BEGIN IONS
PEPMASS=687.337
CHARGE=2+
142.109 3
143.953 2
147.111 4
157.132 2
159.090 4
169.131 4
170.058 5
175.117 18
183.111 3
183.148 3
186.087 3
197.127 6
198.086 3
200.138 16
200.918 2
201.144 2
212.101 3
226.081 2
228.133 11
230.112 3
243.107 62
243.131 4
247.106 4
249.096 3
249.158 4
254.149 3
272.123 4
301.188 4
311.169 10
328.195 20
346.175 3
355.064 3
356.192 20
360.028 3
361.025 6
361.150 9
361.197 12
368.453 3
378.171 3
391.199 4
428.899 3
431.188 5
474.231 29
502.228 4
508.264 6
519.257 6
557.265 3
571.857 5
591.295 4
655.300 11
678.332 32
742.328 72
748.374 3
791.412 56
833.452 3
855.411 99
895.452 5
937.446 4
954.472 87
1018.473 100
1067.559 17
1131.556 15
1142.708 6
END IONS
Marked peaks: immonium W 159.090 | y1 175.117 | internal AN 186.087 | internal NL-CO 200.138 | b3-NH3 226.081 | internal NL 228.133 | b3 243.107 | a4 328.195 | b4 356.192 | y2 361.197 | b5-NH3 502.228 | y3 508.264 | b5 519.257 | y4 655.300 | p-H2O++ 678.332 | y5 742.328 | y6-CH4SO 791.412 | y6 855.411 | y7-CH4SO 954.472 | y7 1018.473 | y8-CH4SO 1067.559 | y8 1131.556
Putative peptide: GANLYLSM[Oxidation]FWR
Confidence in the match: 99%
Runners-up: none found
PTMs: oxidation on M8 | Molecular formula: C64H92N16O16S | Calculated mass: 1372.6598 Da | Matched intensity: 78% | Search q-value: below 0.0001 | Protein: Bifunctional ligase/repressor BirA (birA, P06709) | Protein positions: 128-138 | Taxon: Escherichia coli | Stretches of unproven order: G1-N3

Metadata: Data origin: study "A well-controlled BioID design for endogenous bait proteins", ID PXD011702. Sampled organism(s): Homo sapiens. Sample details: strain: HCT116; material: cells; treatment: doxorubicin and biotin; dose: doxorubicin 1 µM; biotin 50 µM; time: 24 h; medium: McCoy's 5A with dialyzed FBS; extract: streptavidin enrichment of biotinylated proteins. Digestion of the proteins employed trypsin. Spectrometer: Q Exactive. Processing: isotope clusters collapsed and converted to charge 1; other peaks left as measured.